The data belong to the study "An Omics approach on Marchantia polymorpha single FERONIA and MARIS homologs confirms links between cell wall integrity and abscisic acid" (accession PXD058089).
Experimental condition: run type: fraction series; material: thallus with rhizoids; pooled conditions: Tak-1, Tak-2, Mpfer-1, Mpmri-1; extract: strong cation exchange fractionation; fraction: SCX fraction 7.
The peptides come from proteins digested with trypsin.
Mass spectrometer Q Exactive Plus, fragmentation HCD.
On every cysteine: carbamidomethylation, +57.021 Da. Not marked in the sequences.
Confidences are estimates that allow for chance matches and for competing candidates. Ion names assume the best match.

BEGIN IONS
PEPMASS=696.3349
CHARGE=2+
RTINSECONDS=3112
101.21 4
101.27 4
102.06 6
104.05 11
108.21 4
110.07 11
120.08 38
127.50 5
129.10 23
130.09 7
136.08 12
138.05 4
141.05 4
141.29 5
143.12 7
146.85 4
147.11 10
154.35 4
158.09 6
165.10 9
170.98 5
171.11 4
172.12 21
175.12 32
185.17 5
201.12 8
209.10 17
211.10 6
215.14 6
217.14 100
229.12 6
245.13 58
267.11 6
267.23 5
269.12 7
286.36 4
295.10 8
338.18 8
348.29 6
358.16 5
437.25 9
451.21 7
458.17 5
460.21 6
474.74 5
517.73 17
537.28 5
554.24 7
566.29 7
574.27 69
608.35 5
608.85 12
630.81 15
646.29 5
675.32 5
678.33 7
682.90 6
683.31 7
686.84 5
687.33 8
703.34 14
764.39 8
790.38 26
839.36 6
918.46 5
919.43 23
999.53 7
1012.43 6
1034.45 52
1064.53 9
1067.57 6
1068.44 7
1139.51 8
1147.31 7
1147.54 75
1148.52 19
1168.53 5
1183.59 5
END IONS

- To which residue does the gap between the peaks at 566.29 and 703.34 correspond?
  Delta = 137.05; match: histidine (H) (residue mass 137.06).

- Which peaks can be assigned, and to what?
  217.14 a2
1147.54 y9
574.27 y9^2
245.13 b2
1034.45 y8
175.12 y1
790.38 y6
919.43 y7
517.73 y8^2
630.81 y10^2
703.34 y5
136.08 imm(Y)
110.07 imm(H)
104.05 imm(M)
437.25 y3
338.18 y2
201.12 internal ID-CO
687.33 precursor-H2O^2
566.29 y4
451.21 y7-H2O^2
229.12 internal ID
460.21 y7^2
158.09 y1-NH3
102.06 imm(E)
358.16 internal IDE

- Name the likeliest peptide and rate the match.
  MIIDESHEVYR
Confidence: 99%
Runners-up: none

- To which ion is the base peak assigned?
  The ion a2 gives the peak at m/z 217.14; it corresponds to the first 2 residues (MI), charge 1+, minus CO.

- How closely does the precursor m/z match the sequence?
  Using the theoretical m/z of 696.3348, one obtains an error of +0.1 ppm.

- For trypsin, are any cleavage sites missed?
  There are none.

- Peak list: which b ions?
  b2.